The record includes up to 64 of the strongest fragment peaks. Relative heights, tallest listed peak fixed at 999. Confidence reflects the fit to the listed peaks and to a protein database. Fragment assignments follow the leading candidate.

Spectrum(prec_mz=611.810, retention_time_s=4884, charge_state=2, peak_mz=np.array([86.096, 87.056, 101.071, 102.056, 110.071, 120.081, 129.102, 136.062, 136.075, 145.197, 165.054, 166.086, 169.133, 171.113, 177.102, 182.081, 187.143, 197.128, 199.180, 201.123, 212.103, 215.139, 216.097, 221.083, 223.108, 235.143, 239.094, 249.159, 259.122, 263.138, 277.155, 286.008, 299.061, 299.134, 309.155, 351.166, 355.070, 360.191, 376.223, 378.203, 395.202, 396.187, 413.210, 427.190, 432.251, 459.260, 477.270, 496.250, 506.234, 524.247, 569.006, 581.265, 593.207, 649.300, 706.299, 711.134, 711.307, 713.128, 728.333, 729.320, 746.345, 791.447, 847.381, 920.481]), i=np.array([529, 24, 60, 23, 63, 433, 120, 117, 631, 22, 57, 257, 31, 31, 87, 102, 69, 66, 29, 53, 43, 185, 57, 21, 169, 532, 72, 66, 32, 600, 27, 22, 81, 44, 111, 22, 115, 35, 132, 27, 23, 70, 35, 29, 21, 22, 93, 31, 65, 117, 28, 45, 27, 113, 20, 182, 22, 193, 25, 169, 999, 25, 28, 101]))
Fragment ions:
y(1): 166.086
y(2): 223.108
y(3): 351.166
y(7): 746.345
b(2): 263.138
b(3): 376.223
b(4): 477.270
y(7)-H2O: 728.333
y(7)-NH3: 729.320
b(4)-H2O: 459.260
a(2): 235.143
int LT-CO: 187.143
int LT-H2O: 197.128
int PN: 212.103
int LT: 215.139
int SQ: 216.097
int YL-CO: 249.159
int YL: 277.155
int PNS: 299.134
int PPN: 309.155
int YLT-H2O: 360.191
int YLT: 378.203
int PPNS: 396.187
int PNSQ: 427.190
int PPNSQ: 524.247
int PPNSQG: 581.265
immonium L/I: 86.096
immonium N: 87.056
immonium Q: 101.071
immonium F: 120.081
immonium Y: 136.075
Peptide call: VYLTPPNSQGF - 99%
Backbone bonds with an ion: 6 of 10
Source protein: Ribosomal oxygenase 1 (RIOX1, Q9H6W3)
Protein positions: 327-337
Protein's organism: Homo sapiens
Order not shown by the fragments: V1-Y2, P5-S8

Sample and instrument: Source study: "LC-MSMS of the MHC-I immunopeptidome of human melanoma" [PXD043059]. Sample from Homo sapiens. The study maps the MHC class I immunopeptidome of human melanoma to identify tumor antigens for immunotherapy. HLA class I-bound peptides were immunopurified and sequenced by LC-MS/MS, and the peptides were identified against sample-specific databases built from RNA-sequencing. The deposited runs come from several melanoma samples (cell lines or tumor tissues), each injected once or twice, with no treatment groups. Sample details: extract: MHC class I immunoprecipitated peptides. These peptides were analyzed without prior protease digestion. Recorded on orbitrap.